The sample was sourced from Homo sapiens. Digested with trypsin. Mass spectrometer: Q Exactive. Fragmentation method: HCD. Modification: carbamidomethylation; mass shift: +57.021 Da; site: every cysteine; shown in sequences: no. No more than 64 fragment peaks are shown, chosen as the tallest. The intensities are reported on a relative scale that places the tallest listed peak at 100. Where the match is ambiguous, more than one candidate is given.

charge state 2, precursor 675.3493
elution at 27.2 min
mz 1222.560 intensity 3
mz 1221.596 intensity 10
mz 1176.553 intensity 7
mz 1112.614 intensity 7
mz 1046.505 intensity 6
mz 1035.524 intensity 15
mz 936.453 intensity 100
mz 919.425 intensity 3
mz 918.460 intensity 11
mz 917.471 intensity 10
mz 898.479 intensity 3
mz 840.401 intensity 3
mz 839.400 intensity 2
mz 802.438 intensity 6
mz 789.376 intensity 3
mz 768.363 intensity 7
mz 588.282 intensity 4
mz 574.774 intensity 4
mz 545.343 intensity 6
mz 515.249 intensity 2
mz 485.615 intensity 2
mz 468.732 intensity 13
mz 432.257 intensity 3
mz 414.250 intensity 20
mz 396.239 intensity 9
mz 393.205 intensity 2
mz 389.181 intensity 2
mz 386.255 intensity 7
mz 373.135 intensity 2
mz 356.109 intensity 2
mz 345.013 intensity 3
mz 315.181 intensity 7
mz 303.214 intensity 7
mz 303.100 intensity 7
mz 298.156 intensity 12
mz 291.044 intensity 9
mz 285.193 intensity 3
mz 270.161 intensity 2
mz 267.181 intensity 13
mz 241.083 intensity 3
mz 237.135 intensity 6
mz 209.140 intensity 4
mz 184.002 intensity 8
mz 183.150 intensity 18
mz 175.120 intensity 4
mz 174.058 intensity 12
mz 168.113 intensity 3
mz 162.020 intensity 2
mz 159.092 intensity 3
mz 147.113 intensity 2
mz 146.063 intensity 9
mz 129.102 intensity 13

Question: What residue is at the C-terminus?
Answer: Arginine (R)

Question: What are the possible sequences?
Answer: KWVPAGGSTGFSR (0.99)

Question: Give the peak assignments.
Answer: 175.120 -> y1 | 768.363 -> y8 | 839.400 -> y9 | 936.453 -> y10 | 468.732 -> y10++ | 1035.524 -> y11 | 1221.596 -> y12 | 315.181 -> b2 | 414.250 -> b3 | 919.425 -> y10-NH3 | 298.156 -> b2-NH3 | 396.239 -> b3-H2O | 386.255 -> a3 | 159.092 -> imm(W)

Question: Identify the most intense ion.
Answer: What appears at m/z 936.453 is y10, namely the last 10 residues (PAGGSTGFSR), charge 1+.